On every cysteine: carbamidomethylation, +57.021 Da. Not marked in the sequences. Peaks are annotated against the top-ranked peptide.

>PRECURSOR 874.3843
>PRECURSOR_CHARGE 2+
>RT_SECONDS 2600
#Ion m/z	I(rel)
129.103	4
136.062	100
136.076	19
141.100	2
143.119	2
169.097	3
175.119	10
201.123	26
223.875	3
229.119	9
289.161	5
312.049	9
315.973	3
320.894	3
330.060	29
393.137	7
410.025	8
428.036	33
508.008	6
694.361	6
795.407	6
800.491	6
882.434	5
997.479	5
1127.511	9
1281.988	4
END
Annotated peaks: 136.076 imm Y, 175.119 y1, 201.123 a2, 229.119 b2, 289.161 y2, 694.361 y5, 795.407 y6, 882.434 y7, 1127.511 y9
Assignment: VEYNDMNSTELYNR
Confidence: 0.99
Precursor mass error: +1.2 ppm
Matched intensity: 29%
Backbone bonds with an ion: 7 of 13
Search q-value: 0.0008
Neutral mass: 1746.754 Da
Order taken from the database: V1-E2, Y3-D5, M6-N7, E10-Y12

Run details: The protease used was trypsin.